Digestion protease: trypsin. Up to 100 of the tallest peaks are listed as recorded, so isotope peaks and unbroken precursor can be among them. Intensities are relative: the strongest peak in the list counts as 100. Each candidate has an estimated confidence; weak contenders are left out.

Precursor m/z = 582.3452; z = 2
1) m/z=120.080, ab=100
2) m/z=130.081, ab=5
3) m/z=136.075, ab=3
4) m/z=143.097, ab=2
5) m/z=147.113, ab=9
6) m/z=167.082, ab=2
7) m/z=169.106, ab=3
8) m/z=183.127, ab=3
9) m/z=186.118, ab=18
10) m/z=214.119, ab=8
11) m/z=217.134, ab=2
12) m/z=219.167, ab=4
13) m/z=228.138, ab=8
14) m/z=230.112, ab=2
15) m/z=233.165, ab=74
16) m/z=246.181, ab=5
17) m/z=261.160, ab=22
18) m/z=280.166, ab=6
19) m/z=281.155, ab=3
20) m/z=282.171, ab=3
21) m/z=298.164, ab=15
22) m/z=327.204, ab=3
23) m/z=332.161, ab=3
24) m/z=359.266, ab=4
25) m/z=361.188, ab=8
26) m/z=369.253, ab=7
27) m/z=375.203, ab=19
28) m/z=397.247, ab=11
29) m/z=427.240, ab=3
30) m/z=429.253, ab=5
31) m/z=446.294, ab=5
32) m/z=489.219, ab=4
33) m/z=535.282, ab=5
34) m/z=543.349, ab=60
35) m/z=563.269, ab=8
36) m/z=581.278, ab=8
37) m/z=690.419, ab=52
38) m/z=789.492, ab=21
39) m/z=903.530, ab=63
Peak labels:
147.113  y1 +K
246.181  y2 +V
359.266  y3 +L
446.294  y4 +S
543.349  y5 +P
690.419  y6 +F
789.492  y7 +V
903.530  y8 +N
261.160  b2 +FL
375.203  b3 +N
233.165  a2
214.119  int. NV
327.204  int. LNV
332.161  int. FPS
361.188  int. NVF
397.247  int. PSLV
120.080  imm F
First choice: FLNVFPSLVK, probability 0.99
Formula: C58H90N12O13 | Calculated mass: 1162.6750 Da | Precursor mass error: +0.7 ppm | Explained intensity: 80% | Bonds covered: 8 of 9 | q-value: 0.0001 | Precursor neutral mass: 1162.676 Da | Residues whose order the peaks leave open: F1-L2